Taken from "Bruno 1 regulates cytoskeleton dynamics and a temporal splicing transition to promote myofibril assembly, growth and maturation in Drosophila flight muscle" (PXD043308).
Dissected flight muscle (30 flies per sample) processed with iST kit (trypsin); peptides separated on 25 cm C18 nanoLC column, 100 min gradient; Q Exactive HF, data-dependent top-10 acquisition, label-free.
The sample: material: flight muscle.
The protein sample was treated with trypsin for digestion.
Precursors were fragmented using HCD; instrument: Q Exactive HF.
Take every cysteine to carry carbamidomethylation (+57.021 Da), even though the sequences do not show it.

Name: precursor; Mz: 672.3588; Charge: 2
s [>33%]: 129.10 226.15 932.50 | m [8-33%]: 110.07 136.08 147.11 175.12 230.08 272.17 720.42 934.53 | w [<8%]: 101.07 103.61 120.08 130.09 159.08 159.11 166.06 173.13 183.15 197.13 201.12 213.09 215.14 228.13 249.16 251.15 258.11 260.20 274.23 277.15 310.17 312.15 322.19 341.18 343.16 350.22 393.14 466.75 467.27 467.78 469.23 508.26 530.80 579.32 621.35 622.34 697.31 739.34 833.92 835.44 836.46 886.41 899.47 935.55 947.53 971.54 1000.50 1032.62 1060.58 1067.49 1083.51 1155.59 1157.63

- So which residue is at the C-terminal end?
  R = arginine.

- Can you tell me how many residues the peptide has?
  Its length is 11 residues.

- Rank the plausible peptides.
  ADPKPDVIWFR - confident

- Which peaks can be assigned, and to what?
  y1 (175.12), y2 (322.19), y3 (508.26), y4 (621.35), y5 (720.42), y6 (835.44), y7 (932.50), y7++ (466.75), y8 (1060.58), y8++ (530.80), y9 (1157.63), y9++ (579.32), b8 (836.46), a2 (159.08), int. PDV (312.15), int. DPK (341.18), Imm-F (120.08)

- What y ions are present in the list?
  y1, y2, y3, y4, y5, y6, y7, y8 and y9.

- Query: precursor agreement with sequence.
  Calc. m/z 672.3590, error -0.2 ppm.